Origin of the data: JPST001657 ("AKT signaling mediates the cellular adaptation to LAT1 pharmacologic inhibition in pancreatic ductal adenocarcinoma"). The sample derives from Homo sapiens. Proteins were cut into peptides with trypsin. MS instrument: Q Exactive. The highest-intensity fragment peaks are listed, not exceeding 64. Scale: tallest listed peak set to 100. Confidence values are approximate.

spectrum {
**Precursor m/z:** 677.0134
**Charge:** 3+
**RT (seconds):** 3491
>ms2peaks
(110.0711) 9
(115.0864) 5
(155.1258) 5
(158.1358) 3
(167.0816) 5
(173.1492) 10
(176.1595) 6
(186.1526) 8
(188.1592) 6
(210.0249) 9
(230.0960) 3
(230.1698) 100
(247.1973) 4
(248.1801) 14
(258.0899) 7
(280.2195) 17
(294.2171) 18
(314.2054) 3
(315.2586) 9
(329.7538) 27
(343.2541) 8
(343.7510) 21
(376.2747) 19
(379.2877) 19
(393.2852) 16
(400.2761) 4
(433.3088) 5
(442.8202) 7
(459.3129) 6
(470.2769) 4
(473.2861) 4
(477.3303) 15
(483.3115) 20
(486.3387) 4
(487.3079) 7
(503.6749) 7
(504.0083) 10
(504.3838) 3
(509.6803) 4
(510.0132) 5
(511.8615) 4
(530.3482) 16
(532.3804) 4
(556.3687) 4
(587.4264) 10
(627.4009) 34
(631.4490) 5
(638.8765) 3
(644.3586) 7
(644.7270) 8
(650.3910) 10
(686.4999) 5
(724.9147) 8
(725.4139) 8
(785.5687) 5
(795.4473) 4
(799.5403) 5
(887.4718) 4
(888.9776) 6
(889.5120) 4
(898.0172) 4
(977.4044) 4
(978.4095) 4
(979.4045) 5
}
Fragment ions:
| m/z | ion |
|---|---|
| 376.2747 | y1 |
| 587.4264 | b1 |
| 294.2171 | b1++ |
| 686.4999 | b2 |
| 343.7510 | b2++ |
| 785.5687 | b3 |
| 393.2852 | b3++ |
| 644.3586 | parent-H3PO4+++ |
| 230.1698 | cleaved tag |
Best candidate: (+229.16)-K(+229.16)VVET(+79.97)EDAY(+79.97)K(+229.16)
Match probability: 0.90
Modified residues: a TMT 6/10/11-plex tag on the N-terminus, a TMT 6/10/11-plex tag on K1, phosphorylation on T5, phosphorylation on Y9 and a TMT 6/10/11-plex tag on K10; Matched intensity: 32%; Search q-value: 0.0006; Taxon: Homo sapiens; Observed mass: 2028.018 Da; Stretches of unproven order: E4-Y9